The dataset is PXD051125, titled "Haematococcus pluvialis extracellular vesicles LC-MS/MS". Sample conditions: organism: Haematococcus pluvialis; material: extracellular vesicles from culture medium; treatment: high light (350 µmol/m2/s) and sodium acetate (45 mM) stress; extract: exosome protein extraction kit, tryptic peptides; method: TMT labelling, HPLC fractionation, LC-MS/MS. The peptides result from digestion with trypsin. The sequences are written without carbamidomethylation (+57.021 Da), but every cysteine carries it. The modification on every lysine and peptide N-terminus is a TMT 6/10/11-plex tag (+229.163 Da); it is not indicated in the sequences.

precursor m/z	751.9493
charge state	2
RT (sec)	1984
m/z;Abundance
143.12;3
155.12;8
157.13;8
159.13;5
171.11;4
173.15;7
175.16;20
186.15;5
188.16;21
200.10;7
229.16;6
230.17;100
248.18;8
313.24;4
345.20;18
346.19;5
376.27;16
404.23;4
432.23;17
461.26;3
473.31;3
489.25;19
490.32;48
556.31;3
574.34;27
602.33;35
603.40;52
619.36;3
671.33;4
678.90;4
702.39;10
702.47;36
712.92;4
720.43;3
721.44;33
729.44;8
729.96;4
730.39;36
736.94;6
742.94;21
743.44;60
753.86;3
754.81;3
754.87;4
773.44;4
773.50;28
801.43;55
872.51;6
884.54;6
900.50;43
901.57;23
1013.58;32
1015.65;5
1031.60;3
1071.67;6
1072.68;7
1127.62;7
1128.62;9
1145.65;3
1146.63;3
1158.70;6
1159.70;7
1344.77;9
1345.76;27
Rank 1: DSGIQAVINK (confidence 99%)
Formula: C60[13C]8H117N15[15N]2O20
Monoisotopic mass: 1501.8870 Da
Precursor error: -2.0 ppm
Intensity explained: 76%
Backbone bonds with an ion: 9 of 9
Protein: Protein GPR107 (HaLaN_07828, A0A699YQM2)
Location: 41-50
Matched peaks: 143.12 int GI-CO, 171.11 int GI, 200.10 int QA, 230.17 whole tag, 345.20 b1, 376.27 y1, 404.23 a2, 432.23 b2, 461.26 a3, 489.25 b3, 490.32 y2, 574.34 a4, 602.33 b4, 603.40 y3, 702.39 a5, 702.47 y4, 730.39 b5, 742.94 p-H2O++, 743.44 p-NH3++, 773.44 a6, 773.50 y5, 801.43 b6, 884.54 y6-NH3, 900.50 b7, 901.57 y6, 1013.58 b8, 1071.67 y8, 1072.68 y8 iso1, 1127.62 b9, 1128.62 b9 iso1, 1158.70 y9, 1159.70 y9 iso1